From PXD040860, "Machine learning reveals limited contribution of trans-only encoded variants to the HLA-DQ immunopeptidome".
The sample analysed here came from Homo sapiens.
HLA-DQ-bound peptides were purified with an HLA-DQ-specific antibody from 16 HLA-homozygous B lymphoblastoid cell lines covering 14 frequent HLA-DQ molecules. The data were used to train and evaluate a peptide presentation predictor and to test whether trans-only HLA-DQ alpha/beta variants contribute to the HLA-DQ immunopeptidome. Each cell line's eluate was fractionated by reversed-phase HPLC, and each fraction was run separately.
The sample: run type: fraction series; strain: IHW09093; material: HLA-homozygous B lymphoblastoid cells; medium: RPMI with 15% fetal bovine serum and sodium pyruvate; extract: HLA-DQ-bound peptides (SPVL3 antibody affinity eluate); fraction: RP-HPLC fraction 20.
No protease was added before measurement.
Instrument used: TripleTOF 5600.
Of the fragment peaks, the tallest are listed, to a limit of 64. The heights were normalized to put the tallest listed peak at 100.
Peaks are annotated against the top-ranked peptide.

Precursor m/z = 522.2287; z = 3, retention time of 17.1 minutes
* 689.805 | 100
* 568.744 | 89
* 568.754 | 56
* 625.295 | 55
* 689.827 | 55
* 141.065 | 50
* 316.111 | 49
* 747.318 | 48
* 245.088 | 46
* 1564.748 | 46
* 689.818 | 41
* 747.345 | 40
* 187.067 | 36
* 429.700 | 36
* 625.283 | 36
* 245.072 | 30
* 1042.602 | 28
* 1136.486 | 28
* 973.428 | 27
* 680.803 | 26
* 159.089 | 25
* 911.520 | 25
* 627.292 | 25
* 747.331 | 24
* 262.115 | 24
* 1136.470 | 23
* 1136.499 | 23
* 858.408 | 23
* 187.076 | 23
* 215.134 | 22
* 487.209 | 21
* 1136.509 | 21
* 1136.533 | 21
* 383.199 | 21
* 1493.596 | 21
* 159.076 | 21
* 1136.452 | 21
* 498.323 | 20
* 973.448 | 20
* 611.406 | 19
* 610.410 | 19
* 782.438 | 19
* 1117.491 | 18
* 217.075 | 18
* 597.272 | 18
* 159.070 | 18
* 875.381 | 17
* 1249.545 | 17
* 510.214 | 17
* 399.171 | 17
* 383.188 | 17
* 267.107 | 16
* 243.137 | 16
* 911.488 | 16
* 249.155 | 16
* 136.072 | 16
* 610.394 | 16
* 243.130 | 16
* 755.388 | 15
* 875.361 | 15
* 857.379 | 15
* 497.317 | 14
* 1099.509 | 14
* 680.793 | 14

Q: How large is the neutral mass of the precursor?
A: It comes to 1563.664 Da, via (m/z − 1.00728) × 3.

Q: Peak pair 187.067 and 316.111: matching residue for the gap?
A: The spacing of 129.044 matches glutamate (E), whose residue mass is 129.043.

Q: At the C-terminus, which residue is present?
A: Glycine (G)

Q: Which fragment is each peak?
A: 262.115 [y2] | 399.171 [y3] | 627.292 [y5] | 755.388 [y6] | 858.408 [y7] | 429.700 [y7(2+)] | 973.428 [y8] | 487.209 [y8(2+)] | 1136.486 [y9] | 568.744 [y9(2+)] | 1249.545 [y10] | 625.283 [y10(2+)] | 689.805 [y11(2+)] | 1493.596 [y12] | 747.318 [y12(2+)] | 187.067 [b2] | 316.111 [b3] | 510.214 [y4-18] | 680.803 [y11-18(2+)] | 159.076 [a2] | 136.072 [immonium Y] | 159.089 [immonium W]

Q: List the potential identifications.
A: ADEIYDCKVEHWG
Estimated confidence: 99%
Lower-ranked matches: none in contention

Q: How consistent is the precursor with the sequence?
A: That is an error of -1.4 ppm, since the calculated m/z is 522.2294.

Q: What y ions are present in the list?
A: y2, y3, y5, y6, y7, y8, y9, y10, y11 and y12.

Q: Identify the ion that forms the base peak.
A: The peak at m/z 689.805 comes from y11(2+), that is, the last 11 residues (EIYDCKVEHWG), charge 2+.